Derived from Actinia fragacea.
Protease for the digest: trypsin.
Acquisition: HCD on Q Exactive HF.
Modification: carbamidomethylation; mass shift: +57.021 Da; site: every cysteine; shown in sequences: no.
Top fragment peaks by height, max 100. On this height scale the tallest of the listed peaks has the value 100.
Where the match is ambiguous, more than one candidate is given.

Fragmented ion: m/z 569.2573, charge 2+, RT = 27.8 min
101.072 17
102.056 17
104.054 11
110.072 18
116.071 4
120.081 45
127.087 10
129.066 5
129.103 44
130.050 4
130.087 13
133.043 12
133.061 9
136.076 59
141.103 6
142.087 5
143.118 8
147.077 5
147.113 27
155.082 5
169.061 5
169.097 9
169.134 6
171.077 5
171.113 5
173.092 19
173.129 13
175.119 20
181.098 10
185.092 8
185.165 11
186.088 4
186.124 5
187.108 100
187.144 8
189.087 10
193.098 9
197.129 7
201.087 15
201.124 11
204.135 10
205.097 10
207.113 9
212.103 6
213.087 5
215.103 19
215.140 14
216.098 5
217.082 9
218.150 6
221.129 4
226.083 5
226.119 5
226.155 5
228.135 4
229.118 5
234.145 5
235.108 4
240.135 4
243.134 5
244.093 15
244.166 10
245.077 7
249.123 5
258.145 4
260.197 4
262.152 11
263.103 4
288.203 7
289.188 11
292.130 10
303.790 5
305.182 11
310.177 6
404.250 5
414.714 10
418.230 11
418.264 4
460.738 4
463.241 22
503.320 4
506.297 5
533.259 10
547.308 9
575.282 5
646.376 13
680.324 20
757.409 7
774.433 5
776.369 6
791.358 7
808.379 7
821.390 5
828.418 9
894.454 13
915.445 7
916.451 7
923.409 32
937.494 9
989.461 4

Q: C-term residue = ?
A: Residue: lysine (K).

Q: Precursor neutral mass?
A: Neutral mass = 2 × (m/z − 1.00728) = 1136.500 Da.

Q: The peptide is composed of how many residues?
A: The peptide is 10 residues long.

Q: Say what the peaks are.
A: 147.11: y1 +K | 218.15: y2 +A | 289.19: y3 +A | 418.23: y4 +E | 533.26: y5 +D | 680.32: y6 +F | 808.38: y7 +Q | 923.41: y8 +D | 215.10: b2 +DV | 129.10: y1-H2O | 130.09: y1-NH3 | 201.12: y2-NH3 | 791.36: y7-NH3 | 187.11: a2 | 101.07: imm. Q | 102.06: imm. E | 120.08: imm. F

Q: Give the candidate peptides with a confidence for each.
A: {"DVDQFDEAAK": "99%"}

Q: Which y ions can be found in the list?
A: y1, y2, y3, y4, y5, y6, y7 and y8.

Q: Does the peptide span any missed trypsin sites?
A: None.

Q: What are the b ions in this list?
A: b2.